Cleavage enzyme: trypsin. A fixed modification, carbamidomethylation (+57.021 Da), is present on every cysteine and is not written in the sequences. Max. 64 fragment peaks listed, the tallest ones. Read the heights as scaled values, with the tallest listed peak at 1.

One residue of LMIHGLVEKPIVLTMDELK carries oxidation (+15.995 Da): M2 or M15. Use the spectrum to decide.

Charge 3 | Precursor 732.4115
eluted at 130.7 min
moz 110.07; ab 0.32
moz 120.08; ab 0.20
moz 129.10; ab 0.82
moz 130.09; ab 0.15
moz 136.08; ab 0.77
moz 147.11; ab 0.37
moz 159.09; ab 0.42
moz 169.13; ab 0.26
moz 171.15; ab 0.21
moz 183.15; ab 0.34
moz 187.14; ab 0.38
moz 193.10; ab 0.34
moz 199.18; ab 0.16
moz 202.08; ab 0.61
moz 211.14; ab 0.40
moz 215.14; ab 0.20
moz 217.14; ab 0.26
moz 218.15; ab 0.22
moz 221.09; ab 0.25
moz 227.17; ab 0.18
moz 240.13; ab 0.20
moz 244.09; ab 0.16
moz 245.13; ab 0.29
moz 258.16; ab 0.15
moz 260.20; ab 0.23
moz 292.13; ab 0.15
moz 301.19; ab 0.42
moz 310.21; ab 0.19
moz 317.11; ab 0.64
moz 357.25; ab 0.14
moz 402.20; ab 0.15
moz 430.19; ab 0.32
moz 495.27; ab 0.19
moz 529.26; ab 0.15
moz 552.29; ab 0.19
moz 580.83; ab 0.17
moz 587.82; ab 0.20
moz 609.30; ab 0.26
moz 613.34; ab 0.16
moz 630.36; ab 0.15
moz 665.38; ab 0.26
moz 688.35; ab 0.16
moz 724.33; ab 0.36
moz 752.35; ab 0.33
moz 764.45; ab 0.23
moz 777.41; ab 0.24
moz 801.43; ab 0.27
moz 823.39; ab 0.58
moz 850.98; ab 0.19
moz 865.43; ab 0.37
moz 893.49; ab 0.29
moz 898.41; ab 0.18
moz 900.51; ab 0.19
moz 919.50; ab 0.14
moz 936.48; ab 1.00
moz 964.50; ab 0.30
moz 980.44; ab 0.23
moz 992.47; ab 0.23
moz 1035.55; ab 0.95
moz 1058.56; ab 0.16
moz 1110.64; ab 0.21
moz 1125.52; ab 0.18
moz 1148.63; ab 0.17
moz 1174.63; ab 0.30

M15 bears the modification, and the peptide is LMIHGLVEKPIVLTM(ox)DELK. The site that agrees with y6 at 752.35, y7 at 865.43 and y10 at 1174.63 is M15 and not M2.

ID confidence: confident
Explained peaks: immonium H = 110.07; y1-H2O = 129.10; y1-NH3 = 130.09; y1 = 147.11; a2 = 217.14; b2 = 245.13; y2 = 260.20; PIV internal = 310.21; b4 = 495.27; b5 = 552.29; y10++ = 587.82; y16+++ = 613.34; b6 = 665.38; y6-CH4SO = 688.35; y6 = 752.35; b7 = 764.45; y7-CH4SO = 801.43; y15++ = 850.98; y7 = 865.43; b8 = 893.49; y8-CH4SO = 900.51; y16++ = 919.50; y8 = 964.50; y10-CH4SO = 1110.64; y10 = 1174.63